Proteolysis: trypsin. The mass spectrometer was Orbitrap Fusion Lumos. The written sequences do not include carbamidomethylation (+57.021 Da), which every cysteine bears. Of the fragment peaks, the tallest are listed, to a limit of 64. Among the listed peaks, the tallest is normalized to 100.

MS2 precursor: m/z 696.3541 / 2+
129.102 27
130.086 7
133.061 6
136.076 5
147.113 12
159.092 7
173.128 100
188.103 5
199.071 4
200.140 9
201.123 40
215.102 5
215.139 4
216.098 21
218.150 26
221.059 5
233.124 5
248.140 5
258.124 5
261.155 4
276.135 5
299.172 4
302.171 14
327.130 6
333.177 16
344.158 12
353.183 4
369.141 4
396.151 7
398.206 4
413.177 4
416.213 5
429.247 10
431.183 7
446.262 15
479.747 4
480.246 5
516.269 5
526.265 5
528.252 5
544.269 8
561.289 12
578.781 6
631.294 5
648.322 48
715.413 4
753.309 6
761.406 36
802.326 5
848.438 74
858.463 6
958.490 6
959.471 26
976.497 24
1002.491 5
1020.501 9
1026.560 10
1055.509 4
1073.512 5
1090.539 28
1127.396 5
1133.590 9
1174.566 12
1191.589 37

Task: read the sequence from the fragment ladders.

Taking the precursor at m/z 696.3541 with its charge of 2+, we get a neutral mass of 1390.694 Da.

Take water plus a proton (19.018) as the start and read the y series from the C-terminus:
y1 147.113: +128.095 = K
y2 218.150: +71.037 = A
y3 333.177: +115.027 = D
y4 446.262: +113.085 = L/I
y5 561.289: +115.027 = D
y6 648.322: +87.033 = S
y7 761.406: +113.084 = L/I
y8 848.438: +87.032 = S
y9 976.497: +128.059 = Q
y10 1090.539: +114.042 = N
y11 1191.589: +101.050 = T
Between the last y ion and the whole peptide (MH+): 200.11 = a gap that may be L/I + S, or T + V (this step gives no order)

We read the b series from the N-terminus, starting from a proton (1.007):
b2 201.123: +200.116 = a gap that may be L/I + S, or T + V (this step gives no order)
b3 302.171: +101.048 = T
b4 416.213: +114.042 = N
b5 544.269: +128.056 = Q
b? 1174.566: +630.297 = an unresolved gap
From the last b ion to the whole peptide (MH+, less water): 199.12 = a gap that may be A + K (this step gives no order)

These singly charged ions give only part of the sequence: <gap 200.116>TNQSLSDLDAK. Each L may be isoleucine.

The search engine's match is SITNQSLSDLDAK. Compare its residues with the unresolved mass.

200.116 = SI (calculated 200.116)
The peptide's calculated mass is 1390.694 Da.

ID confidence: 99%
Marked peaks:
129.102 → y1-H2O+
130.086 → y1-NH3+
147.113 → y1+
173.128 → a2+
188.103 → int TN-CO
200.140 → y2-H2O+
201.123 → b2+
215.139 → int IT
216.098 → int TN
218.150 → y2+
302.171 → b3+
333.177 → y3+
344.158 → int TNQ
398.206 → b4-H2O+
416.213 → b4+
446.262 → y4+
479.747 → y9-H2O++
480.246 → y9-H2O++ isotope
526.265 → b5-H2O+
544.269 → b5+
561.289 → y5+
648.322 → y6+
761.406 → y7+
848.438 → y8+
958.490 → y9-H2O+
959.471 → y9-NH3+
976.497 → y9+
1073.512 → y10-NH3+
1090.539 → y10+
1174.566 → b11+
1191.589 → y11+